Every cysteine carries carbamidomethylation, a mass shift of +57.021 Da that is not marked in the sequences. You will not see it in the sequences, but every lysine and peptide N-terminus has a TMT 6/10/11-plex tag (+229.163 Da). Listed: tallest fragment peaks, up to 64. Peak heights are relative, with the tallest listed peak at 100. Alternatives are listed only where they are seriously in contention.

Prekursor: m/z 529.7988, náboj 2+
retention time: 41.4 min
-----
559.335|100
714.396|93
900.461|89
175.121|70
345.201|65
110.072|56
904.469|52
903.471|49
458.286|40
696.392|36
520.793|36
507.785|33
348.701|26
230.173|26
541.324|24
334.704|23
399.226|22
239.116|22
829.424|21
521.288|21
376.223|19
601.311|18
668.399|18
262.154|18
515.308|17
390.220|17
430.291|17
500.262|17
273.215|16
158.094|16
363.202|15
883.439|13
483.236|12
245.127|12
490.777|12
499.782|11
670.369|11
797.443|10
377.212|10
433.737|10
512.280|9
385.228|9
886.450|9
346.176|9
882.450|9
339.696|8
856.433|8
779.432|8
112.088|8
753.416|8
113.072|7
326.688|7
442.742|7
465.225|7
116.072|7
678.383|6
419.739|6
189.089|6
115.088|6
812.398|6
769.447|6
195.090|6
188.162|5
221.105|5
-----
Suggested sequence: DLTHTSR
Match confidence: 0.99
Could also be: none in contention
Calculated mass: 1057.5719 Da
Mass error: +10.5 ppm
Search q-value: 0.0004
Protein: Carbon monoxide dehydrogenase (Dhaf_2798, B8FXA3)
Residues: 6-12
Neutral mass: 1057.583 Da
Order taken from the database: none
Peaks accounted for:
b3: 559.335
y6: 714.396
y1: 175.121
b1: 345.201
H immonium: 110.072
b2: 458.286
b4: 696.392
p-H2O^2: 520.793
b4^2: 348.701
tag ion: 230.173
b3-H2O: 541.324
b5^2: 399.226
internal TH: 239.116
p-NH3^2: 521.288
y5: 601.311
a4: 668.399
y2: 262.154
b5-H2O^2: 390.220
a2: 430.291
y4: 500.262
y1-NH3: 158.094
y3: 363.202
y4-NH3: 483.236
y2-NH3: 245.127
b5: 797.443
b6-H2O^2: 433.737
y3-NH3: 346.176
b4-H2O^2: 339.696
b5-H2O: 779.432
R-NH3 immonium: 112.088
b6^2: 442.742
b4-H2O: 678.383
internal TS: 189.089
a5: 769.447
internal TH-H2O: 221.105

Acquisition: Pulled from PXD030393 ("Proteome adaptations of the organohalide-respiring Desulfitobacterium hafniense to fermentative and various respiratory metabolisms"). The sample was taken from Desulfitobacterium hafniense DCB-2. Experimental condition: strain: DCB-2; material: cells; extract: OFF-Gel peptide fraction; fraction: 12. Proteolytic enzyme: trypsin. The peptide ions were fragmented by HCD; the mass spectrometer was Orbitrap Fusion Lumos.